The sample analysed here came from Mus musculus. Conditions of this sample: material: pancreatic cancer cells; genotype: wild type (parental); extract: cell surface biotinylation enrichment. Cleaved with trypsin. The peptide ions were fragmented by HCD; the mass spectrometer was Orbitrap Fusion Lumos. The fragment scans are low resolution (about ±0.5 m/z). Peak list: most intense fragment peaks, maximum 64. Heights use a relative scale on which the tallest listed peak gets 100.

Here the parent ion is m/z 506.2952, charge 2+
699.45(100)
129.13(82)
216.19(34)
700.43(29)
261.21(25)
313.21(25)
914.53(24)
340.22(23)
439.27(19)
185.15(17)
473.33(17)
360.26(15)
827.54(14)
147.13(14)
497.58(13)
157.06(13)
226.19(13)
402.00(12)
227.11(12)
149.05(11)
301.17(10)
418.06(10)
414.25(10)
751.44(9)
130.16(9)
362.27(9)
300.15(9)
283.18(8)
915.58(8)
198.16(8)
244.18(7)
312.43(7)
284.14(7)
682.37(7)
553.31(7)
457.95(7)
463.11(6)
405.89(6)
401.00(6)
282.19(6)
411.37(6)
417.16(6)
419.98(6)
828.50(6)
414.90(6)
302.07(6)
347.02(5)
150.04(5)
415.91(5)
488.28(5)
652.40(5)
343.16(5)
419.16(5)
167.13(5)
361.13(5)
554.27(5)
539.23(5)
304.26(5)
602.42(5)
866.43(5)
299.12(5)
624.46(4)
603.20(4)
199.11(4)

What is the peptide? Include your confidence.
PSKPEIVNK - 99%

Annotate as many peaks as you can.
y6 699.45; y1-H2O 129.13; y6 iso1 700.43; y2 261.21; b3 313.21; y8 914.53; b2 185.15; y4 473.33; y3 360.26; y7 827.54; y1 147.13; p-H2O 2+ 497.58; a2 157.06; y7 2+ 414.25; b7 751.44; y8 iso1 915.58; y2-NH3 244.18; y6-NH3 682.37; y8 2+ 457.95; y7 iso1 828.50; b6 652.40; y3-NH3 343.16; b2-H2O 167.13; y3 iso1 361.13; b5 539.23; y5 602.42

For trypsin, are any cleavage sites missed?
There are none.

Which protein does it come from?
CD166 antigen (Alcam, Q61490), residues 134 to 142.